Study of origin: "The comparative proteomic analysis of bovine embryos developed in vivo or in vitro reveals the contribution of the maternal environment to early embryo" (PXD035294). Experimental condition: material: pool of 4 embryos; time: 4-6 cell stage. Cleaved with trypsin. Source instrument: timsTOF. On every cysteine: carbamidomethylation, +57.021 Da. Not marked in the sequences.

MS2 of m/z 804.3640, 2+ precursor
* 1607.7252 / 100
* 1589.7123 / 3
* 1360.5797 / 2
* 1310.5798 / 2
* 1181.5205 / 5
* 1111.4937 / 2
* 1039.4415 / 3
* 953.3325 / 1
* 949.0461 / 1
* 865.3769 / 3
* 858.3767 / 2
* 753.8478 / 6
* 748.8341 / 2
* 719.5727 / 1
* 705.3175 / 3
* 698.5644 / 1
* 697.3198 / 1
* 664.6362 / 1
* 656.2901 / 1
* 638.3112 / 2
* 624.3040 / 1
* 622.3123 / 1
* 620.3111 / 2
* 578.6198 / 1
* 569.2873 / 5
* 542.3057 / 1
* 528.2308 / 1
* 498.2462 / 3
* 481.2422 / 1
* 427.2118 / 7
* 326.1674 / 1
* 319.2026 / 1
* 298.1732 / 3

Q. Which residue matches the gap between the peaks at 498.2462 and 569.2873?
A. The observed gap, 71.0411, agrees with the residue mass of alanine (A), 71.0371.

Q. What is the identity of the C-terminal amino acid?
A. Lysine (K).

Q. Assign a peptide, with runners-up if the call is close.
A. TPVEAASSDQSSEATK
Confidence in the match: 99%

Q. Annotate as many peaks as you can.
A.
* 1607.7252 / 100 [p]
* 1589.7123 / 3 [?]
* 1360.5797 / 2 [b14]
* 1310.5798 / 2 [y13]
* 1181.5205 / 5 [y12]
* 1111.4937 / 2 [?]
* 1039.4415 / 3 [y10]
* 953.3325 / 1 [?]
* 949.0461 / 1 [?]
* 865.3769 / 3 [y8]
* 858.3767 / 2 [b9]
* 753.8478 / 6 [y15 2+]
* 748.8341 / 2 [?]
* 719.5727 / 1 [?]
* 705.3175 / 3 [y14 2+]
* 698.5644 / 1 [?]
* 697.3198 / 1 [?]
* 664.6362 / 1 [?]
* 656.2901 / 1 [?]
* 638.3112 / 2 [b7-H2O]
* 624.3040 / 1 [?]
* 622.3123 / 1 [y6]
* 620.3111 / 2 [?]
* 578.6198 / 1 [?]
* 569.2873 / 5 [b6]
* 542.3057 / 1 [?]
* 528.2308 / 1 [?]
* 498.2462 / 3 [b5]
* 481.2422 / 1 [?]
* 427.2118 / 7 [b4]
* 326.1674 / 1 [int. PVE]
* 319.2026 / 1 [y3]
* 298.1732 / 3 [b3]

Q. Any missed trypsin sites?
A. No missed sites.